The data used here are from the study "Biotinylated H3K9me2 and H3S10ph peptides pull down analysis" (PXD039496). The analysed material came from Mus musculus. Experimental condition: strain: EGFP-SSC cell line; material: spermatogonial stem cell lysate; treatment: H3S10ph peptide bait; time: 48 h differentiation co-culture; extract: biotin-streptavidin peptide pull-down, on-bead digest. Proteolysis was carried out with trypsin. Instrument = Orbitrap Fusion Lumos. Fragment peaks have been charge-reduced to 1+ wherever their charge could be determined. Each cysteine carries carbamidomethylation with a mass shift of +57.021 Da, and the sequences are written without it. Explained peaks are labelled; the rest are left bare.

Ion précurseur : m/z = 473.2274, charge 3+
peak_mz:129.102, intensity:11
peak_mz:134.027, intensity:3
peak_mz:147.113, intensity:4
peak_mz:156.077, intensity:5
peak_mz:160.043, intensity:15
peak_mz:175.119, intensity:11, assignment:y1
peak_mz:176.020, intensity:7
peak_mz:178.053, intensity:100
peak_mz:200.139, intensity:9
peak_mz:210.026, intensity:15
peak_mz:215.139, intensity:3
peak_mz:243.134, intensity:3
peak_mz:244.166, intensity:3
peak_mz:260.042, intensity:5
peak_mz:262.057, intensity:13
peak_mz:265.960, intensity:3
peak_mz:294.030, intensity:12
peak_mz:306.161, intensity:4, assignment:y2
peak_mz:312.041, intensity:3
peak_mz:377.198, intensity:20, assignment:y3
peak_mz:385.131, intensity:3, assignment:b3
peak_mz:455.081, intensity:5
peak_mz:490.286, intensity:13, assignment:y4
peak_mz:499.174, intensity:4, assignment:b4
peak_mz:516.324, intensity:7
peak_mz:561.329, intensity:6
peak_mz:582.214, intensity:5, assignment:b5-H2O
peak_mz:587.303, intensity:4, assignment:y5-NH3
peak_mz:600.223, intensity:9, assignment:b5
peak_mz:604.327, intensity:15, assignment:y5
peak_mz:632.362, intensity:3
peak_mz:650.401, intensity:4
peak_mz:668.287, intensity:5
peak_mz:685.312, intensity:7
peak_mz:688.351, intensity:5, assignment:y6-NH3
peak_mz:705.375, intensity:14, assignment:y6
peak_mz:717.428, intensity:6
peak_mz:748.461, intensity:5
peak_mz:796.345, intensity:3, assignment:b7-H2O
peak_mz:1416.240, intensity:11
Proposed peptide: SCHNTLTNIAMR 99%
Modified residues: only the fixed ones; Chemical formula: C56H96N20O19S2; Calculated mass: 1416.6602 Da; Error: +0.1 ppm; Matched intensity: 29%; Cleavages seen: 9 of 11; Source protein: DNA replication licensing factor MCM5 (Mcm5, P49718); Taxon: Mus musculus